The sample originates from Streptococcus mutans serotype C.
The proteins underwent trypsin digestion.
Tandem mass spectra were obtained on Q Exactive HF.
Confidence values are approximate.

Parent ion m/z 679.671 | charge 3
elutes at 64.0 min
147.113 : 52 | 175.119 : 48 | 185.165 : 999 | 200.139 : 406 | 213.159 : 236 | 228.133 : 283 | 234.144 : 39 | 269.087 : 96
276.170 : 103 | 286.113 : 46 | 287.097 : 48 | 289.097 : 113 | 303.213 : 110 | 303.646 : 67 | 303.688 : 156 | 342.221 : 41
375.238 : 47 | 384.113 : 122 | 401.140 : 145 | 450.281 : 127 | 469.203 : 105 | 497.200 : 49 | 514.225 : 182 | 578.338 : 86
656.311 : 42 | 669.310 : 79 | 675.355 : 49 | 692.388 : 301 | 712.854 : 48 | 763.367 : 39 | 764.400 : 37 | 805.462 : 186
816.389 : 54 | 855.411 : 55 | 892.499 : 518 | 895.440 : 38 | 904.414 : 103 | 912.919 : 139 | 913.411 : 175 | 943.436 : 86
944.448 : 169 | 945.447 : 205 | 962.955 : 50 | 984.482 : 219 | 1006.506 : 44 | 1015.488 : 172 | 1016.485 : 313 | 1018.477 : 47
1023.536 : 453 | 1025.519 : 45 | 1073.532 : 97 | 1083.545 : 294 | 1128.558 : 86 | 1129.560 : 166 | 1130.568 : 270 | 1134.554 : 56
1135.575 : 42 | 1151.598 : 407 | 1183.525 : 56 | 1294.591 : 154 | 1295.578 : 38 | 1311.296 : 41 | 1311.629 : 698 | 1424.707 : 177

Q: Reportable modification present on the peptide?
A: Yes, modified as follows: carbamidomethylation on C8.

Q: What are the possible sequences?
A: IVDGNNLC[Carbamidomethyl]QMSLNQFRK (99%)

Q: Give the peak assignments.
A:
| m/z | ion |
|---|---|
| 147.113 | y1 |
| 185.165 | a2 |
| 200.139 | internal-NL-CO |
| 213.159 | b2 |
| 228.133 | internal-NL |
| 286.113 | internal-GNN |
| 287.097 | internal-DGN |
| 289.097 | internal-C[Carbamidomethyl]Q |
| 303.213 | y2 |
| 401.140 | internal-DGNN |
| 450.281 | y3 |
| 578.338 | y4 |
| 656.311 | y10++ |
| 675.355 | y5-NH3 |
| 692.388 | y5 |
| 712.854 | y11++ |
| 805.462 | y6 |
| 855.411 | y14++ |
| 892.499 | y7 |
| 904.414 | y15-NH3++ |
| 912.919 | y15++ |
| 1006.506 | y8-NH3 |
| 1023.536 | y8 |
| 1134.554 | y9-NH3 |
| 1151.598 | y9 |
| 1294.591 | y10-NH3 |
| 1311.629 | y10 |
| 1424.707 | y11 |

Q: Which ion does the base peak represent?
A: m/z 185.165 corresponds to a2, i.e. the first 2 residues (IV), charge 1+, minus CO.

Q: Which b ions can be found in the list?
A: b2.